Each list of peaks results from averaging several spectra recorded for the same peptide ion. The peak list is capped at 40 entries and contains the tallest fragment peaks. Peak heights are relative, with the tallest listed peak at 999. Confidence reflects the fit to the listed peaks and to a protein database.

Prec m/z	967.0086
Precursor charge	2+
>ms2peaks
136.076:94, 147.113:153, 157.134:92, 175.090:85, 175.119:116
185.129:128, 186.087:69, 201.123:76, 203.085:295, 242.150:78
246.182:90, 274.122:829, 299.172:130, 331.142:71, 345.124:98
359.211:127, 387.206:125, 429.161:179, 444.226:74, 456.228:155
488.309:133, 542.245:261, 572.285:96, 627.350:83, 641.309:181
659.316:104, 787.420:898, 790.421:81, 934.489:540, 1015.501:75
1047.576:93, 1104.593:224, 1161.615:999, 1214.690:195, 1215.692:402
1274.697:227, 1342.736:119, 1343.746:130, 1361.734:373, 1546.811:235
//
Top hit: MAALGQSIGGIFPSN[+0.9840]EIVK [80%] or MAALGQSIGGIFPSDEIVK [20%]
Assigned peaks (top candidate): y1+ = 147.113; int(AL-CO) = 157.134; a2+ = 175.090; int(AL) = 185.129; int(GQ) = 186.087; int(SI) = 201.123; b2+ = 203.085; int(ALG) = 242.150; y2+ = 246.182; b3+ = 274.122; int(LGQ) = 299.172; a4+ = 359.211; b4+ = 387.206; int(PSN[+0.9840]E) = 429.161; b5+ = 444.226; y4+ = 488.309; int(PSN[+0.9840]EI) = 542.245; b6+ = 572.285; b7-H2O+ = 641.309; b7+ = 659.316; y7+ = 787.420; y8+ = 934.489; y9+ = 1047.576; y10+ = 1104.593; y11+ = 1161.615; y12+ = 1274.697; y13+ = 1361.734; y15+ = 1546.811

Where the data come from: Biological source: Escherichia coli. Fragmented using HCD.